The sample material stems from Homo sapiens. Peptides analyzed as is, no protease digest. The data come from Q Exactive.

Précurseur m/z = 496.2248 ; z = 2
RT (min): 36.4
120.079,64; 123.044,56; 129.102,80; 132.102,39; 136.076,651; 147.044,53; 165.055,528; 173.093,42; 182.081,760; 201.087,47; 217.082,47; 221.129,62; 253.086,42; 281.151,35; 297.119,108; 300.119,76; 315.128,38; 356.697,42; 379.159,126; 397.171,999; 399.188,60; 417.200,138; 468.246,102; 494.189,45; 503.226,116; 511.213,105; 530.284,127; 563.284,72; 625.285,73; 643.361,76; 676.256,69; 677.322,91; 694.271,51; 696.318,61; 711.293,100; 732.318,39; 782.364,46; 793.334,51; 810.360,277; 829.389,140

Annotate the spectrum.
imm(Y) (136.076), a2 (173.093), y1 (182.081), b2 (201.087), y2 (281.151), b3-18 (297.119), internal PSD (300.119), b3 (315.128), internal PPSD (397.171), internal PSDV (399.188), y6 (677.322), b7-17 (694.271), b7 (711.293), a8 (782.364), b8-17 (793.334), b8 (810.360)

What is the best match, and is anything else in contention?
EANPPSDVY
Match confidence: confident, 99%
Could also be: none in contention

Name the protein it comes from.
Lysine-specific histone demethylase 1A (KDM1A, O60341), residues 512 to 520.

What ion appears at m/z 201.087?
m/z 201.087: b2, the first 2 residues (EA), charge 1+.

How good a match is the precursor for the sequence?
Error in ppm: +5.6 (calculated m/z 496.2220).